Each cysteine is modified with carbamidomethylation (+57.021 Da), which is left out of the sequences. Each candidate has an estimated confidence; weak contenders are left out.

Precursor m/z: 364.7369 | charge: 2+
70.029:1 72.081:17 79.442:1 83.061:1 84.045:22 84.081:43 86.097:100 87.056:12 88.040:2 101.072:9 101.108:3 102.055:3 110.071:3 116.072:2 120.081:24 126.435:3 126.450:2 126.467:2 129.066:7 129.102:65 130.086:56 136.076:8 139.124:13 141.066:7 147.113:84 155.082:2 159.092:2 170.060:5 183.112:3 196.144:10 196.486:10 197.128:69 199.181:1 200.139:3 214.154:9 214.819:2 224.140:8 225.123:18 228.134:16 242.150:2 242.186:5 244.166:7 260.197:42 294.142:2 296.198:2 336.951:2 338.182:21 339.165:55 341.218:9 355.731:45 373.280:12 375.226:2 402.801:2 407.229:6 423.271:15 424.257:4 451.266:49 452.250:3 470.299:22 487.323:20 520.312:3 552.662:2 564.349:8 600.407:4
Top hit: QLVAGLK
Match confidence: high, 95%
Other candidates: nothing close
Molecular formula: C33H61N9O9; Calculated mass: 727.4592 Da; Mass error: +0.0 ppm; Bonds covered: 5 of 6; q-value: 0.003; Protein: Dihydroxyacetone kinase (SMACR_02626, A0A8S9A4M4); Organism: Sordaria macrospora; Order not shown by the fragments: A4-G5
Fragment ions: 72.081 is immonium V | 84.045 is immonium Q-NH3 | 84.081 is immonium K-NH3 | 86.097 is immonium L/I | 101.072 is a(1)+ | 101.108 is immonium K | 129.066 is int. AG | 129.102 is y(1)-H2O+ | 130.086 is y(1)-NH3+ | 147.113 is y(1)+ | 214.154 is a(2)+ | 224.140 is b(2)-H2O+ | 225.123 is b(2)-NH3+ | 228.134 is int. VAG | 242.150 is b(2)+ | 242.186 is y(2)-H2O+ | 244.166 is y(5)++ | 260.197 is y(2)+ | 341.218 is b(3)+ | 355.731 is parent-H2O++ | 451.266 is b(5)-H2O+ | 452.250 is b(5)-NH3+ | 470.299 is y(5)-NH3+ | 487.323 is y(5)+ | 564.349 is b(6)-H2O+ | 600.407 is y(6)+

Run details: The material is from Sordaria macrospora. Recorded for this sample: strain: R19027 (wild type); genotype: wild type; genome: PRJNA391581; material: mycelium; time: 7 days; medium: BMM liquid medium; method: trypsin digestion, pH 8. Peptides were generated by digestion with trypsin.